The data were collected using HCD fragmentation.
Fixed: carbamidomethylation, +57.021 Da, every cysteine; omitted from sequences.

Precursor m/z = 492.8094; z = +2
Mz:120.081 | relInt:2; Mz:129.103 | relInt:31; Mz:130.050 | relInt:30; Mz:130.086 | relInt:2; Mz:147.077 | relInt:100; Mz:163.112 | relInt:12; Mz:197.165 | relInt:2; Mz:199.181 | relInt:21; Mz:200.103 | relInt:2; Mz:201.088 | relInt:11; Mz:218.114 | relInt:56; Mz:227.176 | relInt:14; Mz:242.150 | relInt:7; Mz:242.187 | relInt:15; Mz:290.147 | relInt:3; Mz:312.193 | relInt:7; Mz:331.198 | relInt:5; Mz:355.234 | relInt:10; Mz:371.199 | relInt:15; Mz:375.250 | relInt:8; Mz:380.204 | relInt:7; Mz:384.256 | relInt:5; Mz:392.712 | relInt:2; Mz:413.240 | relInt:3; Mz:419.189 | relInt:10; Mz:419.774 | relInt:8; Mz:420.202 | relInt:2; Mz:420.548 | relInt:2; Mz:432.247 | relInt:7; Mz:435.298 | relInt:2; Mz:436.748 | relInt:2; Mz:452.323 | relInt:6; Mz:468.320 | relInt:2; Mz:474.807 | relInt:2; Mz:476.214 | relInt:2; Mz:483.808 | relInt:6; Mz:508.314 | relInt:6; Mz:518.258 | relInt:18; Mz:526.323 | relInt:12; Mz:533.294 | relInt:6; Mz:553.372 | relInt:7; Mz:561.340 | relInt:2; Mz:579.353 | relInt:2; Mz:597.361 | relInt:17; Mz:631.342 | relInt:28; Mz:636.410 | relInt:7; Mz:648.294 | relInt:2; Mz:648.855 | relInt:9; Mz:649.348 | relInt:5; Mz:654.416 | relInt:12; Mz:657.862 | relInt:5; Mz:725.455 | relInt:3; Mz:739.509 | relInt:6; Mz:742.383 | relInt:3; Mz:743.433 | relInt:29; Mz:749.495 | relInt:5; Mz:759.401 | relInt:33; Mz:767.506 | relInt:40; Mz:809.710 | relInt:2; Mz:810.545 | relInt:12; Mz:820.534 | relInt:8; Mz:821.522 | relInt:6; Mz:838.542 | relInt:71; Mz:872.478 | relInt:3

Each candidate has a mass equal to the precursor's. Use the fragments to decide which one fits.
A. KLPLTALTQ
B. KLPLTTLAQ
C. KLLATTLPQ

Option: B; peptide: KLPLTTLAQ.

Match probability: 0.99
Labelled peaks: y1-17 130.050, y1 147.077, y2-18 200.103, y2-17 201.088, y2 218.114, b2 242.187, internal PLT 312.193, y3 331.198, b7-18^2+ 375.250, b7^2+ 384.256, internal PLTT 413.240, b8^2+ 419.774, y4 432.247, b4-17 435.298, b4 452.323, precursor-18^2+ 483.808, internal PLTTL 526.323, y5 533.294, b5 553.372, internal PLTTLA 597.361, b6-18 636.410, b6 654.416, a7 739.509, y7 743.433, b7-18 749.495, b7 767.506, a8 810.545, b8-18 820.534, b8-17 821.522, b8 838.542